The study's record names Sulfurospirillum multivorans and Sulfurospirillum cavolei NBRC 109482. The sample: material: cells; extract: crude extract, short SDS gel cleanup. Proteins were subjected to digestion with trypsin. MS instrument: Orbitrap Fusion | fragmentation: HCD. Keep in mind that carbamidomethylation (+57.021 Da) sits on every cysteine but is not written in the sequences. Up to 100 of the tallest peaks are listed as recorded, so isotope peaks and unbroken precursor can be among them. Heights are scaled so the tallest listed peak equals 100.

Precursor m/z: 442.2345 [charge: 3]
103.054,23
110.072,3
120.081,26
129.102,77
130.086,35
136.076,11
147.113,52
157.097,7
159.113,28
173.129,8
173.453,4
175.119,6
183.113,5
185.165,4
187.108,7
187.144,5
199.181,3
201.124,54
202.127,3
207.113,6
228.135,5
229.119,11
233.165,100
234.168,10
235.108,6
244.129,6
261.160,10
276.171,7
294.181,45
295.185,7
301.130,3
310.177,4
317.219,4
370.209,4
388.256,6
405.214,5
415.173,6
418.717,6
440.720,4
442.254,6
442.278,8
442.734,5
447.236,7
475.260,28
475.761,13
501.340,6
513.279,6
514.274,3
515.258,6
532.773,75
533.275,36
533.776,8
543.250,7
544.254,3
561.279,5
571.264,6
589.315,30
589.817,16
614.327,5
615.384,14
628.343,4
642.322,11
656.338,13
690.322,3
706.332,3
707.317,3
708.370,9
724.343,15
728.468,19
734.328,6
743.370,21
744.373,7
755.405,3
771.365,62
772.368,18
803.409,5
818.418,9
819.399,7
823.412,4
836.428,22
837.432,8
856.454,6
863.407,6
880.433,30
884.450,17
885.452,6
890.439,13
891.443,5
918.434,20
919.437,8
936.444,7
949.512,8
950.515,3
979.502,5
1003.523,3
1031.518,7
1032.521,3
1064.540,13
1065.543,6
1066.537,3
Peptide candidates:
1) FIDIQREEFK 0.99
PTMs: none
Error: -0.5 ppm
Bonds covered: 7 of 9
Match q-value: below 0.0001
Protein match: Isoleucine--tRNA ligase (ileS, A0AA86E1M9)
Residues: 136-145
Protein's organism: Sulfurospirillum multivorans
Precursor neutral mass: 1323.682 Da
Order not shown by the fragments: R6-E8
Matched peaks: 120.081 immonium F, 129.102 y1-H2O, 130.086 y1-NH3, 147.113 y1, 201.124 internal ID-CO, 202.127 internal ID-CO M+1, 229.119 internal ID, 233.165 a2, 234.168 a2 M+1, 261.160 b2, 276.171 y2-H2O, 294.181 y2, 295.185 y2 M+1, 405.214 y3-H2O, 418.717 y6++, 475.260 y7++, 475.761 y7++ M+1, 513.279 internal DIQR, 532.773 y8++, 533.275 y8++ M+1, 533.776 y8++ M+2, 543.250 internal QREE, 544.254 internal QREE M+1, 589.315 y9++, 589.817 y9++ M+1, 708.370 y5, 818.418 y6-H2O, 819.399 y6-NH3, 836.428 y6, 837.432 y6 M+1, 949.512 y7, 950.515 y7 M+1, 1003.523 a8, 1031.518 b8, 1032.521 b8 M+1, 1064.540 y8, 1065.543 y8 M+1
Looks chimeric with: IFSVGVYNHYK (3+, m/z 442.90): 310.177 y2, 447.236 y3, 561.279 y4, 724.343 y5, 823.412 y6, 880.433 y7, 979.502 y8, 1066.537 y9